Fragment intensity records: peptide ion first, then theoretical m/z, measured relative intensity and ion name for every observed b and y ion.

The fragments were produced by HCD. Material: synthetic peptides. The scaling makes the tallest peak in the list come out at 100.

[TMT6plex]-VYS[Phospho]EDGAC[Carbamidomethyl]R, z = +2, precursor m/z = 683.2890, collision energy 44
    (175.119,60) = y1
    (329.239,45) = b1
    (335.150,6) = y2
    (406.187,2) = y3
    (463.208,100) = y4
    (492.302,13) = b2
    (578.235,12) = y5
    (707.278,3) = y6

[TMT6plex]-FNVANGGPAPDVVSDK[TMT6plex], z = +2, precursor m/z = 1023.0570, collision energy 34
    (376.276,100) = y1
    (377.239,21) = b1
    (491.282,45) = b2
    (578.335,39) = y3
    (590.350,48) = b3
    (661.387,39) = b4
    (677.403,21) = y4
    (775.430,33) = b5
    (776.472,33) = y5
    (832.451,18) = b6
    (889.473,33) = b7
    (891.498,3) = y6
    (986.526,3) = b8
    (988.551,48) = y7
    (1057.563,27) = b9
    (1059.588,6) = y8
    (1156.641,18) = y9
    (1213.663,12) = y10
    (1269.642,18) = b11
    (1270.684,27) = y11
    (1368.711,6) = b12
    (1384.727,12) = y12
    (1455.764,15) = y13
    (1467.779,6) = b13
    (1554.811,3) = b14
    (1669.838,9) = b15

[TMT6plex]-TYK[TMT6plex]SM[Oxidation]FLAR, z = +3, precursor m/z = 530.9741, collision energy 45
    (175.119,100) = y1
    (246.156,11) = y2
    (331.218,26) = b1
    (359.240,9) = y3
    (426.273,17) = b3++
    (469.789,42) = b4++
    (494.281,16) = b2
    (506.309,16) = y4
    (543.307,6) = b5++
    (549.321,4) = y7++
    (616.841,2) = b6++
    (938.571,2) = b4
    (1097.634,3) = y7

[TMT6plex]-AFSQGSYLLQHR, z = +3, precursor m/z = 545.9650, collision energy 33
    (175.119,44) = y1
    (277.164,7) = y4++
    (301.207,7) = b1
    (312.178,22) = y2
    (333.706,10) = y5++
    (415.238,10) = y6++
    (440.236,54) = y3
    (448.276,29) = b2
    (458.754,7) = y7++
    (535.308,32) = b3
    (553.320,100) = y4
    (663.366,15) = b4
    (666.405,51) = y5
    (720.388,24) = b5
    (807.420,37) = b6
    (829.468,22) = y6
    (916.500,7) = y7
    (970.483,15) = b7
    (973.521,15) = y8
    (1083.567,7) = b8

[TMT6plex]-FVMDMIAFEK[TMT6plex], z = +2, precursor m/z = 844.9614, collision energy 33
    (376.276,68) = y1
    (377.239,74) = b1
    (476.307,60) = b2
    (505.318,32) = y2
    (607.348,26) = b3
    (652.387,40) = y3
    (722.374,100) = b4
    (723.424,67) = y4
    (836.508,38) = y5
    (853.415,44) = b5
    (966.499,34) = b6
    (967.548,59) = y6
    (1037.536,28) = b7
    (1082.575,20) = y7
    (1184.604,10) = b8
    (1213.616,26) = y8
    (1312.684,19) = y9
    (1313.647,17) = b9

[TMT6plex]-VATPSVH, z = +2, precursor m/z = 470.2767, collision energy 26
    (156.077,100) = y1
    (255.145,11) = y2
    (400.276,4) = b2
    (439.230,5) = y4
    (501.323,22) = b3
    (685.408,42) = b5
    (784.477,82) = b6

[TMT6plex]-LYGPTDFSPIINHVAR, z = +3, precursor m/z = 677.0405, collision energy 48
    (175.119,25) = y1
    (241.645,4) = y4++
    (246.156,12) = y2
    (298.667,3) = y5++
    (343.254,76) = b1
    (345.224,12) = y3
    (482.283,15) = y4
    (506.318,53) = b2
    (563.339,100) = b3
    (596.326,21) = y5
    (709.410,27) = y6
    (761.440,9) = b5
    (822.494,10) = y7
    (876.466,47) = b6
    (919.547,21) = y8
    (1006.579,5) = y9
    (1023.535,2) = b7
    (1110.567,2) = b8

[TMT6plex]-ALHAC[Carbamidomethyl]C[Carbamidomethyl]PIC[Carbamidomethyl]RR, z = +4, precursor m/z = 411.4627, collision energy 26
    (175.119,16) = y1
    (276.179,39) = b3++
    (301.207,11) = b1
    (311.697,7) = b4++
    (331.220,1) = y2
    (351.197,6) = y5++
    (364.833,2) = y8+++
    (391.713,7) = b5++
    (410.520,11) = y9+++
    (414.291,54) = b2
    (431.213,13) = y6++
    (471.728,8) = b6++
    (490.244,2) = b10+++
    (491.251,3) = y3
    (511.228,48) = y7++
    (546.747,100) = y8++
    (551.350,6) = b3
    (615.276,4) = y9++

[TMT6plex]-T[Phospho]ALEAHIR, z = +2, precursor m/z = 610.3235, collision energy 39
    (175.119,100) = y1
    (288.203,18) = y2
    (313.174,5) = y5++
    (411.184,23) = b1
    (425.262,14) = y3
    (466.726,5) = b6++
    (482.221,6) = b2
    (496.299,67) = y4
    (523.268,5) = b7++
    (595.305,7) = b3
    (625.342,23) = y5
    (724.348,11) = b4
    (738.426,21) = y6
    (795.385,13) = b5
    (809.463,48) = y7

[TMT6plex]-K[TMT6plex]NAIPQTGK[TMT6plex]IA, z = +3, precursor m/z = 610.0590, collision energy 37
    (294.218,3) = b1++
    (351.239,18) = b2++
    (386.758,100) = b3++
    (443.300,42) = b4++
    (472.292,7) = y7++
    (555.855,4) = b6++
    (560.397,2) = y3
    (587.428,3) = b1
    (617.418,10) = y4
    (701.471,7) = b2
    (718.466,15) = y5
    (772.508,12) = b3
    (846.525,4) = y6
    (885.592,8) = b4
    (943.577,28) = y7

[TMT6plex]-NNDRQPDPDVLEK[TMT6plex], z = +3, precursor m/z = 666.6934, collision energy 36
    (344.213,2) = b1
    (365.196,7) = b4++
    (376.276,16) = y1
    (429.225,4) = b5++
    (458.256,1) = b2
    (465.279,1) = y6++
    (505.318,8) = y2
    (535.265,100) = b7++
    (573.283,7) = b3
    (618.402,8) = y3
    (641.305,15) = b9++
    (690.839,3) = b10++
    (713.399,5) = y10++
    (717.471,13) = y4
    (729.384,2) = b4
    (747.381,1) = b11++
    (811.902,3) = b12++
    (827.934,1) = y12++
    (832.498,2) = y5
    (929.551,45) = y6
    (1069.522,5) = b7
    (1141.630,2) = y8
    (1281.602,1) = b9

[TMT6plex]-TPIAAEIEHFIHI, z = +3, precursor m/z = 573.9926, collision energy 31
    (132.102,6) = y1
    (269.161,48) = y2
    (331.218,18) = b1
    (333.690,23) = y5++
    (382.245,11) = y3
    (398.211,18) = y6++
    (454.753,19) = y7++
    (519.274,11) = y8++
    (529.313,19) = y4
    (541.355,43) = b3
    (554.793,14) = y9++
    (590.311,5) = y10++
    (596.332,59) = b9++
    (612.392,72) = b4
    (666.372,32) = y5
    (669.866,86) = b10++
    (683.429,43) = b5
    (695.380,5) = y12++
    (726.408,100) = b11++
    (794.938,19) = b12++
    (795.415,45) = y6
    (812.472,71) = b6
    (908.499,18) = y7
    (925.556,8) = b7
    (1037.542,9) = y8
    (1054.598,16) = b8
    (1108.579,9) = y9